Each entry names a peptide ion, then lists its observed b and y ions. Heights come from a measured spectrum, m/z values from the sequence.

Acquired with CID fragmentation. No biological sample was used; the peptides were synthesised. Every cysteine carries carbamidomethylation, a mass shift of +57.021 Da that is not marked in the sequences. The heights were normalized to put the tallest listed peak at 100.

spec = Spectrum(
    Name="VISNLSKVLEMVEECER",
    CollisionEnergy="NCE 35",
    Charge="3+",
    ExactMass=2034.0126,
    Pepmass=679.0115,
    peak_list=[(213.160, 4, "b2"), (300.192, 1, "b3"), (304.162, 7, "y2"), (361.642, 2, "y5^2"), (411.177, 6, "y6^2"), (414.235, 1, "b4"), (421.261, 2, "b8^2"), (464.192, 25, "y3"), (476.697, 11, "y7^2"), (477.803, 8, "b9^2"), (527.319, 9, "b5"), (541.218, 7, "y8^2"), (542.324, 13, "b10^2"), (593.235, 41, "y4"), (597.760, 4, "y9^2"), (607.844, 44, "b11^2"), (614.351, 6, "b6"), (647.294, 8, "y10^2"), (657.378, 66, "b12^2"), (711.342, 2, "y11^2"), (722.277, 100, "y5"), (742.446, 4, "b7"), (754.858, 12, "y12^2"), (786.421, 19, "b14^2"), (811.400, 4, "y13^2"), (821.346, 23, "y6"), (841.514, 9, "b8"), (866.436, 5, "b15^2"), (868.421, 11, "y14^2"), (911.937, 72, "y15^2"), (930.958, 16, "b16^2"), (952.386, 11, "y7"), (954.598, 12, "b9"), (968.479, 1, "y16^2"), (1081.429, 11, "y8"), (1083.641, 14, "b10"), (1214.681, 8, "b11"), (1313.750, 3, "b12")]
)

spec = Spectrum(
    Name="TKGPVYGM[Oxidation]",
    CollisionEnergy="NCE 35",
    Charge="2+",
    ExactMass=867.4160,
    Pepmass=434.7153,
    peak_list=[(166.053, 19, "y1"), (223.075, 23, "y2"), (230.150, 41, "b2"), (287.171, 4, "b3"), (352.192, 2, "b7^2"), (384.224, 4, "b4"), (386.138, 66, "y3"), (483.293, 53, "b5"), (485.206, 3, "y4"), (582.259, 8, "y5"), (639.281, 100, "y6"), (646.356, 33, "b6"), (703.377, 14, "b7"), (767.376, 2, "y7")]
)

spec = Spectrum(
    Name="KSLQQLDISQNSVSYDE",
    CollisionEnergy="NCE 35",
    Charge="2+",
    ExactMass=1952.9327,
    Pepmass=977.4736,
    peak_list=[(426.151, 7, "y3"), (457.277, 2, "b4"), (513.183, 21, "y4"), (585.336, 5, "b5"), (612.251, 6, "y5"), (628.336, 2, "b11^2"), (671.852, 2, "b12^2"), (698.420, 25, "b6"), (699.283, 15, "y6"), (721.386, 4, "b13^2"), (764.902, 4, "b14^2"), (813.446, 30, "b7"), (846.434, 9, "b15^2"), (903.947, 28, "b16^2"), (926.531, 100, "b8"), (941.385, 12, "y8"), (1013.563, 12, "b9"), (1028.417, 57, "y9"), (1141.621, 28, "b10"), (1255.664, 14, "b11"), (1256.528, 18, "y11"), (1342.696, 11, "b12"), (1369.612, 5, "y12"), (1441.765, 80, "b13"), (1497.670, 4, "y13"), (1528.797, 13, "b14"), (1625.729, 2, "y14")]
)